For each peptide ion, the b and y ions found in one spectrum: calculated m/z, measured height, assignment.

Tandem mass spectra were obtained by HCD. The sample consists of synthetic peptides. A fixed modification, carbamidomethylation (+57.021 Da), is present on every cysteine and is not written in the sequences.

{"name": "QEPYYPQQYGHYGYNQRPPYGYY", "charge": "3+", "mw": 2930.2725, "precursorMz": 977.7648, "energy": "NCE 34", "peaks": [[182.081, 0.100, "y1"], [258.108, 0.355, "b2"], [355.161, 0.100, "b3"], [689.315, 0.347, "y11++"], [759.335, 0.841, "y6"], [1043.495, 0.122, "y8"], [1126.003, 1.000, "y18++"], [1157.537, 0.314, "y9"], [1207.535, 0.286, "y19++"], [1320.601, 0.160, "y10"], [1337.593, 0.199, "y21++"], [1377.622, 0.849, "y11"], [1540.686, 0.407, "y12"], [1677.745, 0.172, "y13"], [1734.766, 0.241, "y14"], [1897.829, 0.194, "y15"]]}

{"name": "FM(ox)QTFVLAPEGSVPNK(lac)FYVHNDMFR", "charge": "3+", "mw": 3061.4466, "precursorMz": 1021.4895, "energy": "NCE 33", "peaks": [[175.119, 0.160, "y1"], [295.111, 0.288, "b2"], [322.187, 0.031, "y2"], [410.182, 0.035, "y6++"], [423.170, 0.129, "b3"], [453.228, 0.211, "y3"], [524.217, 0.099, "b4"], [541.248, 0.069, "y8++"], [568.255, 0.044, "y4"], [671.286, 0.054, "b5"], [682.298, 0.155, "y5"], [714.840, 0.051, "y10++"], [770.354, 0.060, "b6"], [819.357, 0.365, "y6"], [820.388, 0.422, "y12++"], [869.922, 0.075, "y13++"], [918.425, 0.197, "y7"], [941.949, 0.060, "y15++"], [954.475, 0.056, "b8"], [1054.997, 0.306, "y17++"], [1081.488, 0.325, "y8"], [1090.515, 0.126, "y18++"], [1196.591, 0.029, "y20++"], [1228.557, 0.268, "y9"], [1237.592, 0.033, "b11"], [1428.673, 0.088, "y10"], [1542.716, 0.076, "y11"], [1639.769, 1.000, "y12"], [1738.837, 0.038, "y13"], [1882.891, 0.030, "y15"]]}

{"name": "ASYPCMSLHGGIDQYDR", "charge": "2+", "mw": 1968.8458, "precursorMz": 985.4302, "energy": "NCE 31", "peaks": [[159.076, 0.325, "b2"], [175.119, 0.952, "y1"], [290.146, 0.083, "y2"], [419.193, 0.158, "b4"], [453.209, 0.151, "y3"], [524.223, 0.022, "b9++"], [530.744, 0.068, "y9++"], [579.223, 0.045, "b5"], [581.268, 0.316, "y4"], [696.295, 0.317, "y5"], [710.264, 0.189, "b6"], [776.338, 0.094, "y13++"], [797.296, 0.097, "b7"], [824.864, 0.726, "y14++"], [866.400, 0.173, "y7"], [906.396, 0.037, "y15++"], [923.422, 1.000, "y8"], [949.912, 0.066, "y16++"], [1047.439, 0.039, "b9"], [1060.481, 0.434, "y9"], [1161.482, 0.068, "b11"], [1173.565, 0.363, "y10"], [1260.597, 0.318, "y11"], [1389.593, 0.030, "b13"], [1391.637, 0.356, "y12"], [1551.668, 0.124, "y13"]]}

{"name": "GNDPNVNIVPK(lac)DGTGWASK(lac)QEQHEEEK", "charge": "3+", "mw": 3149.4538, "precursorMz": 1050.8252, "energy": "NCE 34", "peaks": [[147.113, 0.210, "y1"], [172.072, 0.139, "b2"], [534.241, 0.176, "y4"], [597.263, 0.271, "b6"], [671.299, 0.399, "y5"], [672.307, 0.210, "y10++"], [928.401, 0.231, "y7"], [1114.509, 1.000, "y18++"], [1164.043, 0.206, "y19++"], [1256.575, 0.165, "y9"], [1343.607, 0.429, "y10"], [1414.645, 0.203, "y11"], [1815.814, 0.145, "y15"]]}